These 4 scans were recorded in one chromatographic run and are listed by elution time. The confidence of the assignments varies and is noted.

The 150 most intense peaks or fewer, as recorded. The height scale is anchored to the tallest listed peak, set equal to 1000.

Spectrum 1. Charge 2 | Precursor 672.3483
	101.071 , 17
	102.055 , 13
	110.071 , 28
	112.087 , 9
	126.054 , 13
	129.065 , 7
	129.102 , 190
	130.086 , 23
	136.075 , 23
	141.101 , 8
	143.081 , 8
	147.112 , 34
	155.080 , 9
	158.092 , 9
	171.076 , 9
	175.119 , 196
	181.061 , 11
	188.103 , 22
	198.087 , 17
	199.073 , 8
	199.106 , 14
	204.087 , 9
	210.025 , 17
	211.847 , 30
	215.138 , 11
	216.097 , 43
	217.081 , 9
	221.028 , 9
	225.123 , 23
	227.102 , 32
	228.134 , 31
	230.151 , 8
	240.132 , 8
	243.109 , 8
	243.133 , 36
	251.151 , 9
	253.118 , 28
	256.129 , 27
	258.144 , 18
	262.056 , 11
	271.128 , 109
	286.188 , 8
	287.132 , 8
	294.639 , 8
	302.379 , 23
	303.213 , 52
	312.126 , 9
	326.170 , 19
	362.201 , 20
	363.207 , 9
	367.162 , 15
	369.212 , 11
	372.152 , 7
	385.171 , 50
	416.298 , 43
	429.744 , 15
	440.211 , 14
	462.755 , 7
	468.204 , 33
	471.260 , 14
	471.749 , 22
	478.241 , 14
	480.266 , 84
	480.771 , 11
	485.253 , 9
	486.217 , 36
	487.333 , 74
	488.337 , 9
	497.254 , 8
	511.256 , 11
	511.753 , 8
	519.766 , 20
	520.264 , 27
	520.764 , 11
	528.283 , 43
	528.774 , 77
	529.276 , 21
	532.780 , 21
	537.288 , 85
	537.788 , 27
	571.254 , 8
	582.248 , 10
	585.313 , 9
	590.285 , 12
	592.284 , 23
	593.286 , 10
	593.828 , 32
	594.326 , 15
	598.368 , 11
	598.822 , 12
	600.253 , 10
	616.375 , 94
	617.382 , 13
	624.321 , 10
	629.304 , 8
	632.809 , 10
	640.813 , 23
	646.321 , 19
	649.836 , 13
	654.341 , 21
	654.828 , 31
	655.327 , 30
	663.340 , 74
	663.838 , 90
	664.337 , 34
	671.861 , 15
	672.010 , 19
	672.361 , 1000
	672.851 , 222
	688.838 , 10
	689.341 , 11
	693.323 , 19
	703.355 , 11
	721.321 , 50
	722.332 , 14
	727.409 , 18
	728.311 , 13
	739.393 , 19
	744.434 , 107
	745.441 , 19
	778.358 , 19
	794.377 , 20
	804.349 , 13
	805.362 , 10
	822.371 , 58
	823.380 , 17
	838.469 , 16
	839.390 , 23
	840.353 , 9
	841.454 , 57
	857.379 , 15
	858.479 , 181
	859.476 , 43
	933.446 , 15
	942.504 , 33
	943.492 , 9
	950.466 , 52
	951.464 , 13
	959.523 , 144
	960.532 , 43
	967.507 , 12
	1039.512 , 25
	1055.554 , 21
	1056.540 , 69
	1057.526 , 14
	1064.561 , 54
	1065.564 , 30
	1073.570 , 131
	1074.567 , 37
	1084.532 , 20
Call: [Formyl]-EINTNQEALKR
P(correct): 0.90
Close rivals: none close
Molecular formula: C55H94N18O21
Theoretical neutral mass: 1342.6841 Da
Assigned peaks:
Imm-Q	101.071
Imm-E	102.055
Imm-R-NH3	112.087
y1-NH3	158.092
y1	175.119
int(NT-CO)	188.103
int(NT-H2O)	198.087
int(NT)	216.097
int(IN)	228.134
int(NQ)	243.109
a2	243.133
b2-H2O	253.118
b2	271.128
y2-NH3	286.188
y2	303.213
b3-H2O	367.162
int(NQE)	372.152
b3	385.171
y3	416.298
y7++	429.744
b4-H2O	468.204
y8-H2O++	471.260
y8-NH3++	471.749
y8++	480.266
y8++ iso1	480.771
b4	486.217
y4	487.333
y4 iso1	488.337
y9-H2O++	528.283
y9-NH3++	528.774
y9-NH3++ iso1	529.276
y9++	537.288
y9++ iso1	537.788
b5-H2O	582.248
y10++	593.828
y10++ iso1	594.326
y5-H2O	598.368
y5	616.375
y5 iso1	617.382
prec-H2O++	663.340
prec-NH3++	663.838
prec-NH3++ iso1	664.337
y6-NH3	727.409
b6	728.311
y6	744.434
y6 iso1	745.441
y7-NH3	841.454
y7	858.479
y7 iso1	859.476
y8-NH3	942.504
y8-NH3 iso1	943.492
y8	959.523
y8 iso1	960.532
y9-H2O	1055.554
y9-NH3	1056.540
y9-NH3 iso1	1057.526
y9	1073.570
y9 iso1	1074.567

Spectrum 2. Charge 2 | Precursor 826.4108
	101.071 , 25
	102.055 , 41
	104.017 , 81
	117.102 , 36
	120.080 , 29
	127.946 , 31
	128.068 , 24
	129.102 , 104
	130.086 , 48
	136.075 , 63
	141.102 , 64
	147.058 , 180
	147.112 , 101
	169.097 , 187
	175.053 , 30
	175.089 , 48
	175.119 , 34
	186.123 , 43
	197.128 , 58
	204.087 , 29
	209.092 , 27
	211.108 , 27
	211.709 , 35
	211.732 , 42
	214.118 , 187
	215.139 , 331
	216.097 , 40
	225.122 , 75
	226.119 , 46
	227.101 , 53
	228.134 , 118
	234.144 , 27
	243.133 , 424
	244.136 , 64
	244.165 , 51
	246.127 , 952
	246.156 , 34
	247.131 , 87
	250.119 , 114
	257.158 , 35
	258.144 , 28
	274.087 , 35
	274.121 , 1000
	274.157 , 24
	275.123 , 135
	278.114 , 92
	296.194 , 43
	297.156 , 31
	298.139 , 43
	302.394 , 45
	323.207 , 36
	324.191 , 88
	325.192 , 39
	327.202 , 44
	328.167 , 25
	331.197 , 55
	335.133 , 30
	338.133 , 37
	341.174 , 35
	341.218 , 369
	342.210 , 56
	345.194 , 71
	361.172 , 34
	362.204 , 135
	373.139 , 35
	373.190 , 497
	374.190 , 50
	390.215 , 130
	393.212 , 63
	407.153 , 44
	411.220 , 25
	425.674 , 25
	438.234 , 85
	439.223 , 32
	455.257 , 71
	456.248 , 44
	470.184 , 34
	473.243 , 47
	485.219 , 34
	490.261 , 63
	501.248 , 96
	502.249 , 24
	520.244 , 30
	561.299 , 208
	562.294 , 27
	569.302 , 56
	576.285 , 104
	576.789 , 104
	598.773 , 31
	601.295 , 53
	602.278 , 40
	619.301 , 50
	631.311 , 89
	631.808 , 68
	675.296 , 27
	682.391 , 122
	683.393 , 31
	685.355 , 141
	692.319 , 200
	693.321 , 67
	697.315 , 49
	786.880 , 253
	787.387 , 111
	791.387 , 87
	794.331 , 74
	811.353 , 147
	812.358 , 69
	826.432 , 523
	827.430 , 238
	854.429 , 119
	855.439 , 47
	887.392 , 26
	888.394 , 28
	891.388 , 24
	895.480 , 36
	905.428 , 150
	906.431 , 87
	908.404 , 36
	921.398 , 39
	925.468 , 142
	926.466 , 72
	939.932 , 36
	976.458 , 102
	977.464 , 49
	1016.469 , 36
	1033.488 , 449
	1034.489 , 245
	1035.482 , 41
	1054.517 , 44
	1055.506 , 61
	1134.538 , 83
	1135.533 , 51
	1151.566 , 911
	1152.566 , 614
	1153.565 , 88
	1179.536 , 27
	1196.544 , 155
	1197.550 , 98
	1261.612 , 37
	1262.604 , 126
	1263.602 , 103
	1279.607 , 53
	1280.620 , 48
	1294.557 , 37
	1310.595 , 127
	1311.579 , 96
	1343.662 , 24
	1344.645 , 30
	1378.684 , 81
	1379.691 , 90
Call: C[Propionamide]VVQPEAGDLNNPPK
P(correct): 0.70
Close rivals: none close
Assigned peaks:
Imm-Q	101.071
Imm-E	102.055
y1-H2O	129.102
y1-NH3	130.086
a1	147.058
y1	147.112
int(PE-H2O)	209.092
int(QP)	226.119
int(PE)	227.101
int(VQ)	228.134
y2	244.165
a2	246.127
a2 iso1	247.131
b2	274.121
b2 iso1	275.123
int(PEA)	298.139
y3-H2O	323.207
y3-NH3	324.191
y3-NH3 iso1	325.192
int(VVQ)	327.202
y3	341.218
a3	345.194
int(EAGD)	373.139
b3	373.190
b3 iso1	374.190
y4-NH3	438.234
int(LNNP)	439.223
y4	455.257
int(PEAGD)	470.184
b4	501.248
b4 iso1	502.249
y5	569.302
y11++	576.285
y11++ iso1	576.789
y12-H2O++	631.311
y12-H2O++ iso1	631.808
y6	682.391
y6 iso1	683.393
y8	854.429
y8 iso1	855.439
y9	925.468
y9 iso1	926.466
y10	1054.517
y11-NH3	1134.538
y11-NH3 iso1	1135.533
y11	1151.566
y11 iso1	1152.566
y11 iso2	1153.565
b11-H2O	1179.536
y12-H2O	1261.612
y12-NH3	1262.604
y12-NH3 iso1	1263.602
y12	1279.607
y12 iso1	1280.620
b12-NH3	1294.557
b12	1311.579
y13	1378.684
y13 iso1	1379.691

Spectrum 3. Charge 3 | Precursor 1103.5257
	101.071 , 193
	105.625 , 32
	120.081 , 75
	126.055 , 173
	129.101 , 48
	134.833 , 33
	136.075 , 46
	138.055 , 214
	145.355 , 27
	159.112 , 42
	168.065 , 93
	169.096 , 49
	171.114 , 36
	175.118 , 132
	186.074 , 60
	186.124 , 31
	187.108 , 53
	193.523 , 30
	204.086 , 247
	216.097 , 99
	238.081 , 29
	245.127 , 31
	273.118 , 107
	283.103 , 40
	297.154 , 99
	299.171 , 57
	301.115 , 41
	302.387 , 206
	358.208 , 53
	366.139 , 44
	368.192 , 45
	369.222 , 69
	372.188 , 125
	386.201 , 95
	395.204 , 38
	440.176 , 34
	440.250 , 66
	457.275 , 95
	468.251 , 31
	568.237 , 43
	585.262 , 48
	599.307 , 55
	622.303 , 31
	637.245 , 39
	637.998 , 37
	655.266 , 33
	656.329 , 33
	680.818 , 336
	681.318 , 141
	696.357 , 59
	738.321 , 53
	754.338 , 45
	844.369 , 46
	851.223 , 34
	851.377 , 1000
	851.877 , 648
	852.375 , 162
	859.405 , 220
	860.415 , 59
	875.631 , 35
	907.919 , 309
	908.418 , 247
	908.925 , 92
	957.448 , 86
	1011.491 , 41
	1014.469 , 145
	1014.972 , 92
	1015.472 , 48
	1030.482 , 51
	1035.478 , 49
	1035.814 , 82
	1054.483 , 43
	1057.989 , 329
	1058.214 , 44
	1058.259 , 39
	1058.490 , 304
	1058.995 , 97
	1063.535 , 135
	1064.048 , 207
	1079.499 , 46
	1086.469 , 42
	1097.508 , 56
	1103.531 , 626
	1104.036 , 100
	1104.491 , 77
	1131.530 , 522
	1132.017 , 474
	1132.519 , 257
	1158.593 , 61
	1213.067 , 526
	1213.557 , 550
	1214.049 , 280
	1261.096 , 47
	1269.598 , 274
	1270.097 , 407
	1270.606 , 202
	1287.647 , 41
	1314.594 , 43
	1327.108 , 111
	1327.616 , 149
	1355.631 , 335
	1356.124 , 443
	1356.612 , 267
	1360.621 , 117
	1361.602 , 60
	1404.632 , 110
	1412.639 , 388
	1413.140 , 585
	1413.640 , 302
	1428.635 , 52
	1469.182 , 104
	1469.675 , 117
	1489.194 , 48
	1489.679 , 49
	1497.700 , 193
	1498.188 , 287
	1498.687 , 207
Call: VSQGLNGDLYFSNVLPEDTREDYIC[Propionamide]YAR
P(correct): 0.70
Close rivals: none close
Assigned peaks:
Imm-Q	101.071
Imm-F	120.081
Imm-Y	136.075
a2	159.112
b2-H2O	169.096
int(GL)	171.114
y1	175.118
b2	187.108
int(SQ)	216.097
int(SQG)	273.118
b3-H2O	297.154
int(QGL)	299.171
b4	372.188
int(SQGL)	386.201
b5-NH3	468.251
b6	599.307
b7	656.329
y10++	680.818
y10++ iso1	681.318
y5	696.357
y11++	738.321
b8-NH3	754.338
y13++	851.377
y13++ iso1	851.877
y13++ iso2	852.375
y6	859.405
y6 iso1	860.415
y14++	907.919
y14++ iso1	908.418
y14++ iso2	908.925
y15++	957.448
y16++	1014.469
y16++ iso1	1014.972
y16++ iso2	1015.472
b10-NH3	1030.482
y17++	1057.989
y17++ iso1	1058.490
y17++ iso2	1058.995
y8-NH3	1086.469
prec-H2O+++	1097.508
prec+++	1103.531
y18++	1131.530
y18++ iso1	1132.017
y18++ iso2	1132.519
y19++	1213.067
y19++ iso1	1213.557
y19++ iso2	1214.049
y20-NH3++	1261.096
y20++	1269.598
y20++ iso1	1270.097
y20++ iso2	1270.606
y21++	1327.108
y21++ iso1	1327.616
y22++	1355.631
y22++ iso1	1356.124
y22++ iso2	1356.612
y10	1360.621
y10 iso1	1361.602
y23++	1412.639
y23++ iso1	1413.140
y23++ iso2	1413.640
y24++	1469.182
y24++ iso1	1469.675
y25-NH3++	1489.194
y25-NH3++ iso1	1489.679
y25++	1497.700
y25++ iso1	1498.188
y25++ iso2	1498.687

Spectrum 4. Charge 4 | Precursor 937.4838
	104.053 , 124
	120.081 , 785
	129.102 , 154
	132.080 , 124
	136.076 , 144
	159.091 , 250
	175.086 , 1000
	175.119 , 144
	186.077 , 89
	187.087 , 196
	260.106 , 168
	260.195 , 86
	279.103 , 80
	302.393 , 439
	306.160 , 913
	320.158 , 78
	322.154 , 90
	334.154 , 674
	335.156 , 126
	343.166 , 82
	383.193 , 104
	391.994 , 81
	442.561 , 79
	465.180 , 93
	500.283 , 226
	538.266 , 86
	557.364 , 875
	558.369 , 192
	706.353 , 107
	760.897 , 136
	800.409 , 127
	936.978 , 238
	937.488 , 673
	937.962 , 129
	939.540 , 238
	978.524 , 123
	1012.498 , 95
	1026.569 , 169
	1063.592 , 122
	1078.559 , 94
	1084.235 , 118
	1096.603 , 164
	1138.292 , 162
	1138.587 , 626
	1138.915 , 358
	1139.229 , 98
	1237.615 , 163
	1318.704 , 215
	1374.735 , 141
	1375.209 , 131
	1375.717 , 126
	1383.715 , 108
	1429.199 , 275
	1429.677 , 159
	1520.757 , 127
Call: FWYDMAALLTTIKDTQDIVHDLESPGIDPSIIK with an M+1 precursor
P(correct): 0.90
Close rivals: none close
Molecular formula: C171H265N39O53S
Theoretical neutral mass: 3744.8961 Da
Assigned peaks:
Imm-M	104.053
Imm-F	120.081
y1-H2O	129.102
Imm-Y	136.076
Imm-W	159.091
y2	260.195
a2	306.160
b2	334.154
b2 iso1	335.156
int(PGID)	383.193
int(WYD)	465.180
y5	557.364
y5 iso1	558.369
y14++	760.897
y9	939.540
y10	1026.569
y11-NH3	1138.587
y25++	1374.735
y13	1383.715
y14	1520.757

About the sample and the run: The study's record names Mus musculus and Rattus norvegicus. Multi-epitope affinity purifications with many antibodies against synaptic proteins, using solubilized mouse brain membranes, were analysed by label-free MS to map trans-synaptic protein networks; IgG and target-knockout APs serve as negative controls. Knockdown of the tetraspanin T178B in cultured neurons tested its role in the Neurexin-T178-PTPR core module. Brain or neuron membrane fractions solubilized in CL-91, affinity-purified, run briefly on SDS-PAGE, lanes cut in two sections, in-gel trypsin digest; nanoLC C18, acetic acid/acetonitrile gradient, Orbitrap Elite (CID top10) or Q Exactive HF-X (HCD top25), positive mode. Protein digestion was performed with trypsin. Fragmentation | HCD.